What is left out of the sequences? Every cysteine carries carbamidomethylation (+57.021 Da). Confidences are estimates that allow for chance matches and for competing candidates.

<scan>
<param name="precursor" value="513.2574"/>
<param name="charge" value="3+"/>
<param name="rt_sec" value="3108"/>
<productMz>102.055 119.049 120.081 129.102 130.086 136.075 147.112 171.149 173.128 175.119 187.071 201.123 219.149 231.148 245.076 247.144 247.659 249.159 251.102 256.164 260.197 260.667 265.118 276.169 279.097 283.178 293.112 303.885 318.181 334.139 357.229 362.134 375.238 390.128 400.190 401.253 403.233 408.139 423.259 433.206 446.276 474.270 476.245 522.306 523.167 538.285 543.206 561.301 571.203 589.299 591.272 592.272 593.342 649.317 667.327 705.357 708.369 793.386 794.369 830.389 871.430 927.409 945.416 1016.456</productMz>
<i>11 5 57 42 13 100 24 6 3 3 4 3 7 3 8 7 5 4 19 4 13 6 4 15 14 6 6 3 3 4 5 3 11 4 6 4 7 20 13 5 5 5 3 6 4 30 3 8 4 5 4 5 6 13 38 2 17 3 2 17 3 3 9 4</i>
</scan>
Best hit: FKVFADYEDYIK, 99%
Theoretical neutral mass: 1536.7500 Da
Precursor mass error: +0.2 ppm
Matched intensity: 84%
Source protein: Glycogen phosphorylase, muscle form (PYGM, P11217)
Measured neutral mass: 1536.750 Da
Residues whose order the peaks leave open: F1-K2
Identified fragments:
mz,ion
102.055,immonium E
120.081,immonium F
129.102,y1-H2O
130.086,y1-NH3
136.075,immonium Y
147.112,y1
187.071,AD internal
219.149,VF-CO internal
245.076,ED internal
247.144,VF internal
251.102,DY-CO internal
260.197,y2
265.118,YE-CO internal
276.169,b2
279.097,DY internal
293.112,YE internal
318.181,VFA internal
334.139,FAD internal
357.229,b3-H2O
375.238,b3
390.128,DYE-H2O internal
408.139,DYE internal
423.259,y3
433.206,VFAD internal
446.276,KVFA internal
522.306,b4
523.167,DYED internal
538.285,y4
571.203,YEDY internal
593.342,b5
649.317,y5-H2O
667.327,y5
708.369,b6
830.389,y6
871.430,b7
927.409,y7-H2O
945.416,y7
1016.456,y8

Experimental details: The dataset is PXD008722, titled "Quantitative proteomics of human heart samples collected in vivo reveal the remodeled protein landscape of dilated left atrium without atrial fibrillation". Sampled organism(s): Homo sapiens. Experimental condition: material: right atrium biopsy; clinical group: mitral valve regurgitation; fraction: 3. The protease used was trypsin. The spectra come from Q Exactive, and fragmentation was by HCD.